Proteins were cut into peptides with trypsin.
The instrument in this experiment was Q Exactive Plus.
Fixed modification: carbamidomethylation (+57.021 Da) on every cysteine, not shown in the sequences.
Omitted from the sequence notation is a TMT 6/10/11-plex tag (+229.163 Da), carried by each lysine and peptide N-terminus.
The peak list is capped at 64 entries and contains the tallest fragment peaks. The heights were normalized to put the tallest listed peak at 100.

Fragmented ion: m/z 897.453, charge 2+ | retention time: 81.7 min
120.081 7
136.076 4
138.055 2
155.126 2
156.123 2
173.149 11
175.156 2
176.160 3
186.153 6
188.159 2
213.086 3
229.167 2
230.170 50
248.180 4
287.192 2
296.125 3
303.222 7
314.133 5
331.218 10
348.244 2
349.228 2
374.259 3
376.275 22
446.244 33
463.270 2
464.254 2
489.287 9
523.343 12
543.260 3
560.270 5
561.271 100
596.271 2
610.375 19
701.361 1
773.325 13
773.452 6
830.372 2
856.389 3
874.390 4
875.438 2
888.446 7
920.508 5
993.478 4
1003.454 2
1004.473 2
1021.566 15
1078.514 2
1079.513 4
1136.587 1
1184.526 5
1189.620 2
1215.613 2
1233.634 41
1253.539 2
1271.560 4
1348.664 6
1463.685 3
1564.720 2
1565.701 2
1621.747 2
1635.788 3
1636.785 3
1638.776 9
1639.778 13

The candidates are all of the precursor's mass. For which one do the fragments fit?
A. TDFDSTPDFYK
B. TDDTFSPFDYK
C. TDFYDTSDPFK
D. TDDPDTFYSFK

D: TDDPDTFYSFK.

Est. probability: 99%
Annotated peaks:
120.081 imm F
136.076 imm Y
213.086 DP internal
230.170 whole tag
296.125 PDT-H2O internal
303.222 a1
314.133 PDT internal
331.218 b1
376.275 y1
446.244 b2
523.343 y2
543.260 b3-H2O
561.271 b3
610.375 y3
856.389 b6-H2O
888.446 prec-H2O 2+
920.508 y5
1003.454 b7-H2O
1136.587 y7
1184.526 b8
1215.613 y8-H2O
1233.634 y8
1271.560 b9
1348.664 y9
1463.685 y10